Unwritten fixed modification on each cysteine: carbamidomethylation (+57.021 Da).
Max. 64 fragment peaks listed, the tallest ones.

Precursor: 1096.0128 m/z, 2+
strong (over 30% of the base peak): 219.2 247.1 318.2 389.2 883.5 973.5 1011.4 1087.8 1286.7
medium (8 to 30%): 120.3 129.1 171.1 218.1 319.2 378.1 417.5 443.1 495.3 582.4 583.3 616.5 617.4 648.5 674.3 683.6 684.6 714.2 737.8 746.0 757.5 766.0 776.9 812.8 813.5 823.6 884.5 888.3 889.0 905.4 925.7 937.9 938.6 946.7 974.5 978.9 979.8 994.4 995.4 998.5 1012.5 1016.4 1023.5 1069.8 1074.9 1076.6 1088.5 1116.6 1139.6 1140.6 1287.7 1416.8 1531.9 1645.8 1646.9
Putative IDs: {"FVAVEDDEFKQAETSGGYAK": 0.99}
PTMs: none; Calculated mass: 2190.0117 Da; Precursor error: -0.3 ppm; Share of listed intensity explained: 44%; Residues the ladder does not order: F1-V2, D7-E8, A12-E13, G16-Y18, A19-K20
Peak identities:
y1-H2O: 129.1
y2: 218.1
a2: 219.2
b2: 247.1
b3: 318.2
a4: 389.2
b4: 417.5
y5: 495.3
y6: 582.4
y7: 683.6
y14++: 766.0
y15++: 823.6
y9: 883.5
y9 isotope: 884.5
b8: 905.4
y10-NH3: 994.4
y10-NH3 isotope: 995.4
y10: 1011.4
y10 isotope: 1012.5
y11: 1139.6
y12: 1286.7
y12 isotope: 1287.7
y15: 1645.8

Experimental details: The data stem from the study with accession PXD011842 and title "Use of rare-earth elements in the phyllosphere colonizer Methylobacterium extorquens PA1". Organism: Methylorubrum extorquens PA1. Sample conditions: strain: PA1; material: bacterial cells. Proteolytic enzyme: trypsin. The instrument was Orbitrap Fusion, and the fragmentation method was HCD. Fragments were measured at unit resolution, so match them within 0.5 m/z.